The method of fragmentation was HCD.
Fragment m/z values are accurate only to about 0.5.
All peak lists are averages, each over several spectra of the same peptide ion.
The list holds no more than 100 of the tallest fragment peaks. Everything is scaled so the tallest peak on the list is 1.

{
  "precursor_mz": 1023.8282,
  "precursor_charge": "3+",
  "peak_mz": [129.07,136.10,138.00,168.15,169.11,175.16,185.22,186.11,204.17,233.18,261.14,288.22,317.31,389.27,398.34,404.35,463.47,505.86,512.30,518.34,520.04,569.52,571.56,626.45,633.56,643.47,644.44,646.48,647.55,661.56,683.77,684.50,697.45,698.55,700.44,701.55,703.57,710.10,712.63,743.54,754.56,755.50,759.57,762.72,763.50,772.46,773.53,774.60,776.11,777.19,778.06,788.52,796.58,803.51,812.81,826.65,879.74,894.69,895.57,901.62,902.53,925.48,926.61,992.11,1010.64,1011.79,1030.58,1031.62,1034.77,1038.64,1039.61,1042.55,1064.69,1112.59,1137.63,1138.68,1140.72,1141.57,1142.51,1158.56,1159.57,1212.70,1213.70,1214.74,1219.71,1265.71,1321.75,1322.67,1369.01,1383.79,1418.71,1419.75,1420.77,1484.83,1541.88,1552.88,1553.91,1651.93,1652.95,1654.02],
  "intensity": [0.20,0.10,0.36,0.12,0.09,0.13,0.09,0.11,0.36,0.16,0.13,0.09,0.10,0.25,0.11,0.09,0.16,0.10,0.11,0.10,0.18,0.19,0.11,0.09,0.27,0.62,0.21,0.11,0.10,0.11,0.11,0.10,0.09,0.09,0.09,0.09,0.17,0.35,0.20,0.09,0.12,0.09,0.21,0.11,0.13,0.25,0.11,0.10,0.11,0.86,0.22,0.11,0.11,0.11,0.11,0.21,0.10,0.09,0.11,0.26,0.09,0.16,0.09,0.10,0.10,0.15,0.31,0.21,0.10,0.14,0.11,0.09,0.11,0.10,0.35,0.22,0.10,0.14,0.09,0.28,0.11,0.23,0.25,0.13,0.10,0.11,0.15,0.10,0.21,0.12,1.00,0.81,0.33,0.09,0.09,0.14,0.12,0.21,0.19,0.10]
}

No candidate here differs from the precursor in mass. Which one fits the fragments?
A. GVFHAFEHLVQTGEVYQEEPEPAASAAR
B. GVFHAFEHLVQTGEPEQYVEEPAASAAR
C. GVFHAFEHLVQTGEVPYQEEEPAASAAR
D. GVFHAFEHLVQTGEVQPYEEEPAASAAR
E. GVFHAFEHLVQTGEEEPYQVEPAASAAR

Final answer: C, GVFHAFEHLVQTGEVPYQEEEPAASAAR. Counting the matched b and y ions gives 28 for A, 27 for B, 32 for C, 30 for D and 24 for E.

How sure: confident, 99%
Marked peaks: 175.16 -> y1, 317.31 -> y3, 404.35 -> y4, 643.47 -> y7, 772.46 -> y8, 901.62 -> y9, 1030.58 -> y10, 1158.56 -> y11, 1321.75 -> y12, 661.56 -> y12++, 1418.71 -> y13, 710.10 -> y13++, 759.57 -> y14++, 1383.79 -> y25++, 512.30 -> b5, 788.52 -> b7, 925.48 -> b8, 463.47 -> b8++, 1038.64 -> b9, 520.04 -> b9++, 1137.63 -> b10, 569.52 -> b10++, 1265.71 -> b11, 633.56 -> b11++, 712.63 -> b13++, 1552.88 -> b14, 777.19 -> b14++, 1651.93 -> b15, 826.65 -> b15++, 1010.64 -> a9, 1141.57 -> y11-NH3 or y21++, 136.10 -> imm Y, 644.44 -> y7 isotope, 773.53 -> y8 isotope, 902.53 -> y9 isotope, 926.61 -> b8 isotope, 1031.62 -> y10 isotope, 1039.61 -> b9 isotope, 1138.68 -> b10 isotope, 1159.57 -> y11 isotope, 1322.67 -> y12 isotope, 1419.75 -> y13 isotope, 1553.91 -> b14 isotope, 1652.95 -> b15 isotope